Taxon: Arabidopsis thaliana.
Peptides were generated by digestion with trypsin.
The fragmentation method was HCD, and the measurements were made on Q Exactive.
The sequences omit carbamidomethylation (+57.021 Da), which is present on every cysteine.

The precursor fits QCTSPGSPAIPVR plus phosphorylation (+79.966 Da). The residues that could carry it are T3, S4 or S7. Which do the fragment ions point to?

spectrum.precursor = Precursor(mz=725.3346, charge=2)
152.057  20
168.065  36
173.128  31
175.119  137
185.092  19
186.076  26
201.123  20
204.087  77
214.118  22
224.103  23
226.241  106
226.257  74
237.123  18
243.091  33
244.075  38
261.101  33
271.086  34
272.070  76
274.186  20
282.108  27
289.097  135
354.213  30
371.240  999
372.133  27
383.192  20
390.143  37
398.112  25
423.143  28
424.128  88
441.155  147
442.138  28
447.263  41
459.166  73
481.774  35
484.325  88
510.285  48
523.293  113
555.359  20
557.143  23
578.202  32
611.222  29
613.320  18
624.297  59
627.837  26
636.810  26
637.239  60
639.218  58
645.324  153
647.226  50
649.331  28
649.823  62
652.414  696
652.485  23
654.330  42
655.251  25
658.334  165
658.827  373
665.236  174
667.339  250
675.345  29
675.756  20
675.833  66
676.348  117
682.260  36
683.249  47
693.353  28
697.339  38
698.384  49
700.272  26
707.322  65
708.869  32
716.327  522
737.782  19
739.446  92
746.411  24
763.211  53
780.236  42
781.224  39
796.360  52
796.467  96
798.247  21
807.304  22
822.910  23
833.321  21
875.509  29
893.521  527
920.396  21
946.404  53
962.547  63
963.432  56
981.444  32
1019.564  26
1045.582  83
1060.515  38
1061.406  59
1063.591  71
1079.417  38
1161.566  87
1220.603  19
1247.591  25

The modification is assigned to S4: QCTS(ph)PGSPAIPVR. With the modification on S4 there is a fit to b3+ at 390.143 and y10+ at 1060.515; with it on T3 there is not. What is seen for y7+ at 739.446, y8+ at 796.467 and y9+ at 893.521 fits S4 and does not fit S7.

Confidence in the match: 0.99
Ion assignments:
- y1+, 175.119
- y2+, 274.186
- y3+, 371.240
- y4+, 484.325
- y5+, 555.359
- y6+, 652.414
- y7+, 739.446
- y8+, 796.467
- y9+, 893.521
- y9++, 447.263
- y10+, 1060.515
- y11+, 1161.566
- b2+, 289.097
- b3+, 390.143
- b4+, 557.143
- b7+, 798.247
- b10+, 1079.417
- y3-NH3+, 354.213
- y9-H2O+, 875.509
- y10-H3PO4+, 962.547
- y10-H3PO4++, 481.774
- y11-H3PO4+, 1063.591
- b2-H2O+, 271.086
- b2-NH3+, 272.070
- b3-H2O+, 372.133
- b4-H3PO4+, 459.166
- b7-H3PO4+, 700.272
- b7-H2O+, 780.236
- b7-NH3+, 781.224
- b10-H3PO4+, 981.444
- b10-H2O+, 1061.406
- a2+, 261.101
- parent-H3PO4++, 676.348
- parent-H2O++, 716.327
- int(SP), 185.092